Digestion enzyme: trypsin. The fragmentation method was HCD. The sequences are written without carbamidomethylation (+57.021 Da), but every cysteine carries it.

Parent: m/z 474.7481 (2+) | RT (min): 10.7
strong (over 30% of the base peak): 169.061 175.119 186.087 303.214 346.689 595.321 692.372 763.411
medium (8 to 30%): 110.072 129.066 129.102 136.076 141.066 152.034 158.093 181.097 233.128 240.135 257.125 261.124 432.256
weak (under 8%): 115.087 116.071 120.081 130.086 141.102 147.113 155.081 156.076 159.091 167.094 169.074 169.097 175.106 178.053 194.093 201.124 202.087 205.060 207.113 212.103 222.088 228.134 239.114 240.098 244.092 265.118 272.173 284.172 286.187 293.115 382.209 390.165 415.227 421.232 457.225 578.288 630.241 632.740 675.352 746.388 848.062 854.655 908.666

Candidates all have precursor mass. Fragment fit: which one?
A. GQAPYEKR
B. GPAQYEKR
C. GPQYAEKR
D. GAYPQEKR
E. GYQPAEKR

Option A, GQAPYEKR. Matched ions (b and y): 10 for A, 5 for B, 4 for C, 4 for D and 3 for E.

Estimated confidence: secure, 99%
Fragment annotation: 175.119 (y1+), 303.214 (y2+), 432.256 (y3+), 595.321 (y4+), 692.372 (y5+), 346.689 (y5++), 763.411 (y6+), 382.209 (y6++), 186.087 (b2+), 257.125 (b3+), 286.187 (y2-NH3+), 415.227 (y3-NH3+), 578.288 (y4-NH3+), 675.352 (y5-NH3+), 746.388 (y6-NH3+), 169.061 (b2-NH3+), 239.114 (b3-H2O+), 240.098 (b3-NH3+), 158.093 (a2+), 141.102 (AP-CO internal), 169.097 (AP internal), 233.128 (PY-CO internal), 261.124 (PY internal), 265.118 (YE-CO internal), 293.115 (YE internal), 390.165 (PYE internal), 136.076 (imm. Y)